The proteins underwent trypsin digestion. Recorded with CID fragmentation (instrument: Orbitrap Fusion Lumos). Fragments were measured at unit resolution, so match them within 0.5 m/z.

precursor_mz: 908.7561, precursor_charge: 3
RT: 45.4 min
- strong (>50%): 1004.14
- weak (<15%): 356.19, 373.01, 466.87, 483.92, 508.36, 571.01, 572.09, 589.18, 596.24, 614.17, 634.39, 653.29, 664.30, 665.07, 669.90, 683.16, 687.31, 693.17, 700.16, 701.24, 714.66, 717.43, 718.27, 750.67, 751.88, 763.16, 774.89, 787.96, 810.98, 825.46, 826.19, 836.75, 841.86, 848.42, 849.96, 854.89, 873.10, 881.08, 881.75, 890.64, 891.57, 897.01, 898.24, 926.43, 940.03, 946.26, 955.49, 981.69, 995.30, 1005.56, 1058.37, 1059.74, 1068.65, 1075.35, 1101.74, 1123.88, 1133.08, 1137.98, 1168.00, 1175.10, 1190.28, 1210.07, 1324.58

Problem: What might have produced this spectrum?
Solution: SEENEEPMETDQNAK(+229.16)EEEK(+229.16)
Conf.: high, 99%

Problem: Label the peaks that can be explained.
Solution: 589.18: b5, 700.16: b6-H2O, 717.43: y8^2, 718.27: b6, 774.89: y9^2, 825.46: y10^2, 1004.14: y13^2, 1058.37: b9-NH3, 1059.74: y14-H2O^2, 1068.65: y14^2, 1075.35: b9, 1133.08: y15^2, 1175.10: b18^2